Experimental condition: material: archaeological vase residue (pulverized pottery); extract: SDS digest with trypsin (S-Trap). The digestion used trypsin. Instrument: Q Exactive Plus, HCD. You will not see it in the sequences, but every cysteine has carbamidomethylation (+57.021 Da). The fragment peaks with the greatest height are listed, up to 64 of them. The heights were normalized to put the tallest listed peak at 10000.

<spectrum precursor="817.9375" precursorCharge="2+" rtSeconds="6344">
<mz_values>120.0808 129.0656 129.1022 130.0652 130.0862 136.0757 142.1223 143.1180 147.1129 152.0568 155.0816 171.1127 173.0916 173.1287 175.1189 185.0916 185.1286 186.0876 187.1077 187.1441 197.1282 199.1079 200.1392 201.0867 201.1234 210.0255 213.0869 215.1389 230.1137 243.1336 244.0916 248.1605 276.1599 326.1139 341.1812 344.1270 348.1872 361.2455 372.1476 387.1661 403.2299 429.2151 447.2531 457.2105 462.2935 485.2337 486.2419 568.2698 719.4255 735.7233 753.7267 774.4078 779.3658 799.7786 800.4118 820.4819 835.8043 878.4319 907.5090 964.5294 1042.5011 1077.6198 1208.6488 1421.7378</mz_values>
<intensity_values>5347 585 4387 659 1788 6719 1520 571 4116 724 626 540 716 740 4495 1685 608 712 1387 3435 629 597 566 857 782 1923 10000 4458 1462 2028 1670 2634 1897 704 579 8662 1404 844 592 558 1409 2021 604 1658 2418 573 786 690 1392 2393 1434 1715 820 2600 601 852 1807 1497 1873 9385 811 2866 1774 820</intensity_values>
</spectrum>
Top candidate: LTPDMLGSTGSITITK
Confidence in the match: near certain
Close rivals: none
Precursor mass error: +0.5 ppm
Backbone bonds with an ion: 11 of 15
Measured neutral mass: 1633.860 Da
Residues the ladder does not order: L1-T2, P3-D4, G10-I12
Matched peaks: 964.5294 -> y10, 344.1270 -> int(PDM), 215.1389 -> b2, 129.1022 -> y1-H2O, 147.1129 -> y1, 187.1441 -> a2, 1077.6198 -> y11, 248.1605 -> y2, 462.2935 -> y4, 907.5090 -> y9, 130.0862 -> y1-NH3, 1208.6488 -> y12, 457.2105 -> int(PDML), 719.4255 -> y7, 820.4819 -> y8, 361.2455 -> y3, 1042.5011 -> b11-H2O, 197.1282 -> b2-H2O